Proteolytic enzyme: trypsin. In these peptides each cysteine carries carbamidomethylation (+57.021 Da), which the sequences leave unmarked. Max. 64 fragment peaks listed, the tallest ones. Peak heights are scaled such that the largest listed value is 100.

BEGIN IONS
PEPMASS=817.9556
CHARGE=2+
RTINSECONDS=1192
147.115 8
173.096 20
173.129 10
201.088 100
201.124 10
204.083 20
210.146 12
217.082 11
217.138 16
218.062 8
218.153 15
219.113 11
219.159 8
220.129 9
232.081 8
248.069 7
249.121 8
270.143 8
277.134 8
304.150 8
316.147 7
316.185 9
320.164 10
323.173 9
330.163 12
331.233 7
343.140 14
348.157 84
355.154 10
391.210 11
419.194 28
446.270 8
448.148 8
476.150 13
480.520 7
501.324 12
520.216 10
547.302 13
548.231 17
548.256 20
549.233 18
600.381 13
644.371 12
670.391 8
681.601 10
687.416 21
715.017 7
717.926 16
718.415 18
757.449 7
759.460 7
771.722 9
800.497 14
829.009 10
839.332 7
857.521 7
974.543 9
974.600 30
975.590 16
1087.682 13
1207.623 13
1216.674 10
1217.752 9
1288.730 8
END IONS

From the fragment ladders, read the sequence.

Precursor neutral mass is 1633.897 Da (m/z 817.9556, charge state 2+).

y series (read from the C-terminus; start 19.018, water plus a proton):
y1 147.115: +128.097 = K
y2 218.153: +71.038 = A
y3 331.233: +113.080 = L/I
y4 446.270: +115.037 = D
y5 547.302: +101.032 = T
y7 759.460: +212.158 = possibly L/I + V
y9 974.600: +215.140 = possibly K + S
y10 1087.682: +113.082 = L/I
The whole peptide (MH+) lies 547.22 above the last y ion, matching a stretch that the mass alone does not identify

b series, reading in from the N-terminus, initial value a proton (1.007):
b2 201.088: +200.081 = possibly A + E
b3 348.157: +147.069 = F
b4 419.194: +71.037 = A
b5 548.231: +129.037 = E

That gives <gap 200.081>FAEL<gap 215.140><gap 212.158>TDLAK; these steps do not settle the rest. I and L are not distinguished.

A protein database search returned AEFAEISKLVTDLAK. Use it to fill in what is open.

AE accounts for the 200.081 gap (calc. 200.080).
SK accounts for the 215.140 gap (calc. 215.127).
LV accounts for the 212.158 gap (calc. 212.152).
Whole peptide: calculated 1633.893 Da, measured 1633.897.

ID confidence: 99%
Interpreted peaks:
147.115 → y1
173.096 → a2
201.088 → b2
201.124 → y2-NH3
217.082 → int TD
218.153 → y2
219.113 → int FA
316.147 → int VTD
320.164 → a3
330.163 → int EIS
331.233 → y3
348.157 → b3
419.194 → b4
446.270 → y4
547.302 → y5
548.231 → b5
644.371 → y12^2
717.926 → y13^2
718.415 → y13^2 M+1
759.460 → y7
974.600 → y9
975.590 → y9 M+1
1087.682 → y10
1216.674 → y11